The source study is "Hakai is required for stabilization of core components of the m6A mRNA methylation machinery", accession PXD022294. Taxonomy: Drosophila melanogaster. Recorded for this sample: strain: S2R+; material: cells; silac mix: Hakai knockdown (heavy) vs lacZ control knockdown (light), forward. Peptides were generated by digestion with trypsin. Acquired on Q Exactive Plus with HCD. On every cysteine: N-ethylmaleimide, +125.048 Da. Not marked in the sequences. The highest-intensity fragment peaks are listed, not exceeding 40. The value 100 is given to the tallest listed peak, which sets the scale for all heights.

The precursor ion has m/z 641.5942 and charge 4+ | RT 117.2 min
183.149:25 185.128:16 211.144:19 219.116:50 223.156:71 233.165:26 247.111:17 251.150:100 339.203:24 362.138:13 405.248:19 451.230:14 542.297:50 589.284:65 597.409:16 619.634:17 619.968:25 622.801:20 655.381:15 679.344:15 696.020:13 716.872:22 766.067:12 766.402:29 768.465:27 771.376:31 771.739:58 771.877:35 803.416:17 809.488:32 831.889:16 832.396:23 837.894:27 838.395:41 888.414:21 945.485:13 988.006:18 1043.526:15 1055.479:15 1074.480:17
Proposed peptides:
1) HLPLQNN(+0.98)TLVHFDSHPDLVIPR (long shot, 30%)
2) HLPLQN(+0.98)NTLVHFDSHPDLVIPR (long shot, 25%)
3) HLPLQ(+0.98)NNTLVHFDSHPDLVIPR (long shot, 5%)
4) other (toss-up, 40%)
Ions assigned (first sequence): 251.150 = b2, 223.156 = a2, 771.739 = y20(3+), 809.488 = y7, 766.402 = y13(2+), 339.203 = int PLQ, 716.872 = y12(2+), 405.248 = y7(2+), 988.006 = y17(2+), 597.409 = y5, 1043.526 = y18-NH3(2+), 451.230 = b8-H2O(2+)